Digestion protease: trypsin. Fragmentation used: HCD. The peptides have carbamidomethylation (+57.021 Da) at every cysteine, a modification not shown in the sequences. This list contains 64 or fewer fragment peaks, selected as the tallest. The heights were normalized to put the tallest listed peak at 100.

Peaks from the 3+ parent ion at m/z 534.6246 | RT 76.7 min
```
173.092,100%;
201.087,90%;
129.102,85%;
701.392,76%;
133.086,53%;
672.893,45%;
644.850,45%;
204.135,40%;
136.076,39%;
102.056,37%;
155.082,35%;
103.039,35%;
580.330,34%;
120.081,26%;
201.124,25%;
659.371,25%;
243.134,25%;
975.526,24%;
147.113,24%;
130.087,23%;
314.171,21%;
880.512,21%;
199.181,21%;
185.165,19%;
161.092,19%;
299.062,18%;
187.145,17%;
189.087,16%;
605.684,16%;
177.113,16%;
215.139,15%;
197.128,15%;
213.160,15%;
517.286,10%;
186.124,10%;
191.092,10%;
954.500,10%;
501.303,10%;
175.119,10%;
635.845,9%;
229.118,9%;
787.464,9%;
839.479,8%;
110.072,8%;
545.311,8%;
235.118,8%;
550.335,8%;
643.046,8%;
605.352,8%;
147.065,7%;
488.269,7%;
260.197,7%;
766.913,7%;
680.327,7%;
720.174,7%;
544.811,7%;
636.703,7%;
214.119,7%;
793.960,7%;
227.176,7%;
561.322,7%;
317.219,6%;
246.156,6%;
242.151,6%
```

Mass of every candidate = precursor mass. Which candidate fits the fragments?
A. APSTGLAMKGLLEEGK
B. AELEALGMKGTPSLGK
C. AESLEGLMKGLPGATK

B
Per candidate, the matched b and y ions number 2 for A, 14 for B and 3 for C.

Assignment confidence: almost certain
Peak annotations:
* 102.06 = imm E
* 129.10 = y1-H2O
* 130.09 = y1-NH3
* 147.11 = y1
* 173.09 = a2
* 186.12 = y2-H2O
* 201.09 = b2
* 201.12 = int(SL)
* 204.14 = y2
* 215.14 = int(EL-CO)
* 242.15 = y5-H2O++
* 243.13 = int(EL)
* 314.17 = b3
* 317.22 = y3
* 488.27 = y10++
* 501.30 = y5
* 544.81 = y11++
* 545.31 = y11++ M+1
* 580.33 = y12++
* 635.85 = y13-H2O++
* 644.85 = y13++
* 659.37 = y7
* 701.39 = y14++
* 787.46 = y8
* 975.53 = y10